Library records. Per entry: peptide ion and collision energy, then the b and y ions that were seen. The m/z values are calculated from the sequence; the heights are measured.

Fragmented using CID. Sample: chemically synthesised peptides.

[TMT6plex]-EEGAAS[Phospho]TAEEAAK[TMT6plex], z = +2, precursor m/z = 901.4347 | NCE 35
359.213/300 [b1],376.276/939 [y1],447.313/460 [y2],474.764/80 [y7++],488.255/490 [b2],
518.350/559 [y3],545.277/480 [b3],558.263/90 [y8++],593.781/10 [y9++],616.314/410 [b4],
629.300/110 [y10++],647.393/509 [y4],687.351/519 [b5],722.332/50 [y12++],776.435/509 [y5],
847.472/789 [y6],854.349/879 [b6],948.520/999 [y7],955.397/30 [b7],1026.434/80 [b8],
1115.518/120 [y8],1155.477/220 [b9],1186.555/420 [y9],1257.593/230 [y10],1284.519/210 [b10],
1314.614/320 [y11],1355.557/200 [b11],1426.594/370 [b12],1443.657/110 [y12]

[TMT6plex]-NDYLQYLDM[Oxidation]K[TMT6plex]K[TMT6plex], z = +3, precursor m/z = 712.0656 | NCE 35
440.788/999 [y3++],459.240/999 [b2],838.478/999 [y9++],863.446/333 [b5],1254.620/999 [b8]

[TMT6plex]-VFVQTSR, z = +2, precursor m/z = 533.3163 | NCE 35
175.119/180 [y1],246.132/20 [y4++],262.151/40 [y2],329.239/430 [b1],363.199/50 [y3],
476.307/390 [b2],491.257/170 [y4],575.375/500 [b3],590.326/190 [y5],703.434/549 [b4],
737.394/999 [y6],804.482/290 [b5],891.514/260 [b6]

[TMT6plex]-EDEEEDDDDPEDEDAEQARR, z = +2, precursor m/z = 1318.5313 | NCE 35
474.240/210 [b2],658.297/290 [y11++],730.395/380 [y6],732.325/240 [b4],845.422/130 [y7],
861.368/50 [b5],974.465/619 [y8],976.394/999 [b6],1081.915/120 [y18++],1089.492/270 [y9],
1091.421/639 [b7],1139.429/50 [y19++],1206.448/999 [b8],1218.535/40 [y10],1231.475/60 [b19++],
1315.587/40 [y11],1321.475/100 [b9],1430.614/809 [y12],1545.641/240 [y13],1547.571/40 [b11],
1660.668/320 [y14],1662.598/340 [b12],1775.695/60 [y15],1906.667/320 [b14]

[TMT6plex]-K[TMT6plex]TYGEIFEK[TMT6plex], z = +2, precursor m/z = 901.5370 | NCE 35
376.276/669 [y1],454.784/10 [b4++],505.318/350 [y2],519.305/140 [b5++],575.847/110 [b6++],
587.428/669 [b1],649.381/110 [b7++],652.387/579 [y3],688.476/230 [b2],713.903/290 [b8++],
765.471/649 [y4],851.539/290 [b3],894.513/60 [y5],908.561/100 [b4],951.535/460 [y6],
1037.603/919 [b5],1114.598/430 [y7],1150.687/490 [b6],1215.646/999 [y8],1297.756/350 [b7],
1426.798/819 [b8]

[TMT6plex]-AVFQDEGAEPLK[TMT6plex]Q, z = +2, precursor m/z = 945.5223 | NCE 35
301.207/83 [b1],400.276/183 [b2],504.334/117 [y2],547.344/133 [b3],617.418/33 [y3],
675.403/166 [b4],714.471/916 [y4],790.430/799 [b5],843.514/183 [y5],872.488/999 [b12++],
914.551/150 [y6],919.472/283 [b6],971.572/266 [y7],976.494/100 [b7],1047.531/250 [b8],
1100.615/466 [y8],1176.573/799 [b9],1215.642/183 [y9],1273.626/33 [b10],1343.700/67 [y10],
1386.710/117 [b11],1490.769/233 [y11],1589.837/83 [y12]

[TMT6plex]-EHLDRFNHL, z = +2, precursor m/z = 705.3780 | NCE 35
269.161/40 [y2],359.213/170 [b1],383.204/20 [y3],440.746/40 [b5++],496.272/90 [b2],
514.280/20 [b6++],526.275/40 [y8++],530.272/30 [y4],571.301/210 [b7++],609.356/150 [b3],
639.831/999 [b8++],686.373/519 [y5],724.383/549 [b4],801.400/70 [y6],880.484/50 [b5],
914.484/90 [y7],1027.552/30 [b6],1051.543/220 [y8],1141.595/80 [b7]

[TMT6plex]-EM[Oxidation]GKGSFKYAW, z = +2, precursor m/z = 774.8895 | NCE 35
276.134/30 [y2],359.213/350 [b1],429.711/110 [y7++],563.270/10 [b3],595.787/60 [y10++],
637.326/939 [b9++],672.845/999 [b10++],801.393/20 [y6],858.414/20 [y7],986.509/20 [y8],
1190.566/529 [y10],1273.645/80 [b9],1344.682/80 [b10]

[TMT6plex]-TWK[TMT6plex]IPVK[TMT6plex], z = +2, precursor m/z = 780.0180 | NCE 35
331.218/70 [b1],376.276/290 [y1],475.344/60 [y2],494.323/60 [b4++],517.297/50 [b2],
521.873/40 [y5++],542.850/20 [b5++],572.397/999 [y3],592.384/80 [b6++],614.913/220 [y6++],
685.481/280 [y4],874.555/569 [b3],987.639/689 [b4],1042.739/100 [y5],1084.692/20 [b5],
1183.760/150 [b6],1228.818/90 [y6]

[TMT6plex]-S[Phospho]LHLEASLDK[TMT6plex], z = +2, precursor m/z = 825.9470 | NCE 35
376.276/999 [y1],397.169/110 [b1],480.741/30 [b6++],491.303/130 [y2],502.795/10 [y7++],
510.253/10 [b2],524.257/70 [b7++],571.324/10 [y8++],580.799/30 [b8++],604.387/100 [y3],
627.866/50 [y9++],638.313/120 [b9++],647.312/270 [b3],691.419/190 [y4],760.396/160 [b4],
762.456/659 [y5],889.438/200 [b5],891.498/220 [y6],960.475/140 [b6],1004.583/310 [y7],
1047.507/30 [b7],1141.641/230 [y8],1160.591/140 [b8],1254.725/140 [y9],1275.618/509 [b9]

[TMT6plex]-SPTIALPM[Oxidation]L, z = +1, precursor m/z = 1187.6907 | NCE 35
376.190/20 [y3],515.303/30 [b3],628.387/130 [b4],699.424/410 [b5],812.508/999 [b6],
871.496/50 [y8],909.561/20 [b7],1056.596/50 [b8]

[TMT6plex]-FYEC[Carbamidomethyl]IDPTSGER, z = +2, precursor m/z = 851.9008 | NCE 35
377.239/50 [b1],540.302/40 [b2],646.315/999 [y6],669.345/90 [b3],761.342/20 [y7],
829.375/200 [b4],942.459/50 [b5],1034.457/40 [y9],1057.486/999 [b6],1163.500/30 [y10],
1255.587/10 [b8],1326.563/40 [y11],1528.683/40 [b11]

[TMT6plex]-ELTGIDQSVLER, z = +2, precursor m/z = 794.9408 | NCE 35
304.162/10 [y2],359.213/240 [b1],417.246/30 [y3],472.297/180 [b2],516.314/20 [y4],
573.345/140 [b3],603.346/50 [y5],615.838/10 [y11++],630.366/120 [b4],731.405/929 [y6],
743.450/180 [b5],846.432/110 [y7],858.477/999 [b6],959.516/50 [y8],986.536/80 [b7],
1016.537/220 [y9],1073.568/100 [b8],1117.585/310 [y10],1172.636/130 [b9],1230.669/170 [y11],
1285.720/80 [b10],1414.763/190 [b11]

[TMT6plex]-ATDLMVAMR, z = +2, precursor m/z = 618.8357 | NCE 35
175.119/40 [y1],301.207/70 [b1],306.159/20 [y2],360.698/80 [y6++],377.197/40 [y3],
402.255/50 [b2],476.265/40 [y4],517.282/959 [b3],607.305/50 [y5],630.366/110 [b4],
720.390/999 [y6],761.406/300 [b5],835.416/50 [y7],860.475/240 [b6],931.512/290 [b7],
936.464/180 [y8],1062.552/190 [b8]